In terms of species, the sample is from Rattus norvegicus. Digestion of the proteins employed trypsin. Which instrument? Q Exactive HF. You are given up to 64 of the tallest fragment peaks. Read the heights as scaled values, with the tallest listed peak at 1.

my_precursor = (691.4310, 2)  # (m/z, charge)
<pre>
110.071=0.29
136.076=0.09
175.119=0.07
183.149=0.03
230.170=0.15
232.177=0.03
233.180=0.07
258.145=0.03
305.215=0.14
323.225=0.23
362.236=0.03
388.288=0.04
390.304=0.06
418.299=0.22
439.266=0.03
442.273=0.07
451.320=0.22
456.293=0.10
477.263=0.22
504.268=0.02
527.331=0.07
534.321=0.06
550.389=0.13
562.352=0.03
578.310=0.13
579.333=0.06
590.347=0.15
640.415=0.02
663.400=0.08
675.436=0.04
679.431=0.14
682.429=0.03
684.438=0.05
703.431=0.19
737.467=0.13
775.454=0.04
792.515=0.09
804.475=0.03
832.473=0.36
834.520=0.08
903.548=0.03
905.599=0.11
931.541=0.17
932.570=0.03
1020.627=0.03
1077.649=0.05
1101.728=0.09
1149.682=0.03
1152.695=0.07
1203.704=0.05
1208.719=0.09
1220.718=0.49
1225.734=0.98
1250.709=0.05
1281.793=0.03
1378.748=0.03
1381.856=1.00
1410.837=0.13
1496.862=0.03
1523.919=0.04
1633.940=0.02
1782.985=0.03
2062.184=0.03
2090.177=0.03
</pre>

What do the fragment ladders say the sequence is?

Given a precursor m/z of 691.4310 and a charge of 2+, the neutral mass equals 1380.847 Da.

We read the y series from the C-terminus, starting from water plus a proton (19.018):
y1 451.320: +432.302 = K(+304.21)
y2 550.389: +99.069 = V
y3 679.431: +129.042 = E
y4 792.515: +113.084 = L/I
y5 905.599: +113.084 = L/I
y6 1020.627: +115.028 = D
From: last y ion; to: whole peptide (MH+); difference: 361.23 = G with the terminal +304.21

b ladder, starting at 1.007 for a proton, read from the N-terminus:
b1 362.236: +361.229 = G with the terminal +304.21
b2 477.263: +115.027 = D
b3 590.347: +113.084 = L/I
b4 703.431: +113.084 = L/I
b5 832.473: +129.042 = E
b6 931.541: +99.068 = V
Spacing between the final b ion and MH+ minus water: 432.30 = K(+304.21)

Match: (+304.21)-GDLLEVK(+304.21), calculated mass 1380.847 Da. Telling L from I takes more than these masses.

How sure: secure, 99%
Assignments: 305.215 intact tag, 362.236 b1, 451.320 y1, 477.263 b2, 550.389 y2, 562.352 a3, 590.347 b3, 675.436 a4, 679.431 y3, 682.429 precursor-H2O^2+, 703.431 b4, 792.515 y4, 804.475 a5, 832.473 b5, 903.548 a6, 905.599 y5, 931.541 b6, 1020.627 y6, 1381.856 precursor